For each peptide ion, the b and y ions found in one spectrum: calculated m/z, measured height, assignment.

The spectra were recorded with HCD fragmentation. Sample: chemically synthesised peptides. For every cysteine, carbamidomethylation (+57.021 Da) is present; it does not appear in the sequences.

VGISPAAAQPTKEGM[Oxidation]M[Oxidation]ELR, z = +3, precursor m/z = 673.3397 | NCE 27
157.10 (6) b2+
175.12 (2) y1+
270.18 (7) b3+
288.20 (3) y2+
357.21 (11) b4+
454.27 (1) b5+
513.24 (1) y8++
563.77 (1) y9++
564.28 (1) y4+
596.34 (1) b7+
612.29 (14) y10++
676.32 (3) y11++
711.84 (9) y12++
747.36 (12) y13++
768.34 (2) y6+
782.88 (12) y14++
831.40 (100) y15++
865.91 (2) b17++
874.92 (66) y16++
897.38 (2) y7+
931.46 (7) y17++
959.97 (26) y18++
1025.48 (1) y8+
1126.52 (1) y9+
1223.58 (11) y10+
1351.63 (2) y11+
1422.67 (1) y12+

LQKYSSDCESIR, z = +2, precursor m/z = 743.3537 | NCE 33
175.12 (10) y1+
242.15 (43) b2+
288.20 (2) y2+
370.24 (4) b3+
375.24 (8) y3+
504.28 (2) y4+
533.31 (18) b4+
558.73 (1) y9++
620.34 (2) b5+
622.78 (54) y10++
664.31 (26) y5+
686.81 (4) y11++
707.37 (1) b6+
779.34 (10) y6+
822.40 (1) b7+
866.37 (25) y7+
953.40 (85) y8+
1116.46 (100) y9+
1244.56 (52) y10+
1311.59 (1) b11+
1372.62 (1) y11+

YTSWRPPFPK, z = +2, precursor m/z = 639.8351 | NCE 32
147.11 (15) y1+
244.17 (100) y2+
265.12 (24) b2+
347.67 (1) b5++
352.15 (1) b3+
391.23 (3) y3+
396.20 (5) b6++
444.72 (3) b7++
464.26 (3) y7++
488.29 (3) y4+
507.78 (18) y8++
518.26 (4) b8++
558.30 (27) y9++
566.78 (3) b9++
585.34 (26) y5+
694.33 (24) b5+
741.44 (16) y6+
791.38 (2) b6+
888.44 (1) b7+
927.52 (19) y7+
1014.55 (83) y8+
1035.50 (70) b8+
1115.60 (28) y9+

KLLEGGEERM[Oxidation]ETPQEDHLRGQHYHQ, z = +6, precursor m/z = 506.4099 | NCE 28
147.08 (17) y1+
242.19 (7) b2+
242.66 (2) b4++
271.17 (2) b5++
284.14 (12) y2+
355.27 (23) b3+
392.53 (2) y9+++
430.87 (3) y10+++
447.20 (4) y3+
463.22 (2) y7++
463.89 (1) b12+++
484.31 (6) b4+
506.77 (100) b9++
516.57 (1) y12+++
519.77 (3) y8++
541.33 (4) b5+
548.93 (50) y13+++
584.26 (2) y4+
588.29 (10) y9++
598.36 (4) b6+
644.81 (9) b11++
645.81 (8) y10++
695.34 (2) b12++
710.33 (13) y11++
774.36 (8) y12++
822.88 (20) y13++

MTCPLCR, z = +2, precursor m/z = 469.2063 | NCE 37
175.12 (17) y1+
233.10 (5) b2+
273.15 (11) y4++
335.15 (12) y2+
353.16 (4) y5++
393.13 (1) b3+
448.23 (14) y3+
545.29 (100) y4+
705.32 (41) y5+
806.36 (22) y6+

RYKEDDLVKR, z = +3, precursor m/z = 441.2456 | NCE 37
175.12 (97) y1+
201.64 (5) y3++
258.19 (12) y4++
289.16 (19) b4++
303.21 (64) y2+
320.17 (31) b2+
346.67 (18) b5++
402.28 (100) y3+
404.19 (21) b6++
448.27 (26) b3+
460.73 (7) b7++
515.37 (48) y4+
577.31 (17) b4+
583.31 (4) y9++
630.39 (32) y5+
692.34 (29) b5+
745.42 (21) y6+
807.36 (48) b6+
874.46 (10) y7+
920.45 (6) b7+

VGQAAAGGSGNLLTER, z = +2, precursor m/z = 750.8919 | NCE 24
175.12 (11) y1+
285.16 (29) b3+
356.19 (18) b4+
405.21 (17) y3+
427.23 (32) b5+
498.27 (29) b6+
555.29 (8) b7+
573.30 (14) y12++
672.85 (10) y14++
802.44 (15) y7+
889.47 (18) y8+
946.50 (36) y9+
1003.52 (100) y10+
1074.55 (94) y11+
1145.59 (49) y12+
1216.63 (30) y13+

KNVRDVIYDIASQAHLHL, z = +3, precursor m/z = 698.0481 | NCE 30
132.10 (7) y1+
260.16 (1) y4++
269.16 (20) y2+
307.17 (2) b5++
356.71 (7) b6++
359.70 (2) y6++
382.24 (8) y3+
403.22 (11) y7++
413.25 (19) b7++
438.74 (15) y8++
494.78 (11) b8++
495.28 (11) y9++
498.31 (2) b4+
519.30 (13) y4+
552.30 (100) b9++
552.79 (51) y10++
590.34 (16) y5+
608.84 (32) b10++
613.34 (4) b5+
634.33 (6) y11++
644.36 (18) b11++
687.87 (5) b12++
712.41 (10) b6+
718.40 (9) y6+
751.90 (4) b13++
787.42 (6) b14++
805.43 (44) y7+
825.49 (16) b7+
855.95 (8) b15++
876.47 (40) y8+
912.49 (8) b16++
925.50 (2) y16++
981.02 (3) b17++
982.52 (4) y17++
988.56 (6) b8+
989.55 (10) y9+
1103.58 (26) b9+
1104.58 (20) y10+
1216.67 (3) b10+
1267.64 (3) y11+
1287.71 (2) b11+

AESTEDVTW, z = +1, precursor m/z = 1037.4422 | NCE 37
201.09 (100) b2+
205.10 (19) y1+
288.12 (21) b3+
306.14 (27) y2+
389.17 (6) b4+
518.21 (4) b5+
633.24 (5) b6+
732.30 (1) b7+

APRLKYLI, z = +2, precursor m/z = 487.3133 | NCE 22
132.10 (5) y1+
245.19 (14) y2+
325.20 (1) b3+
365.22 (6) b6++
403.27 (1) y6++
421.77 (100) b7++
438.28 (2) b4+
451.79 (4) y7++
536.34 (1) y4+
566.38 (18) b5+
649.43 (1) y5+
729.44 (19) b6+
842.52 (7) b7+

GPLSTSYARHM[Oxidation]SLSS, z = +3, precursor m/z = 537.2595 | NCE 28
106.05 (8) y1+
155.08 (54) b2+
193.08 (12) y2+
268.17 (12) b3+
306.17 (1) y3+
355.20 (4) b4+
393.20 (1) y4+
456.25 (1) b5+
534.25 (2) y9++
535.77 (1) b10++
540.23 (1) y5+
577.77 (10) y10++
609.29 (2) b11++
628.29 (23) y11++
652.81 (6) b12++
671.81 (100) y12++
677.29 (2) y6+
709.35 (6) b13++
728.35 (75) y13++
752.86 (5) b14++
776.87 (1) y14++
777.38 (1) b8+
833.39 (1) y7+
904.43 (2) y8+
1154.53 (1) y10+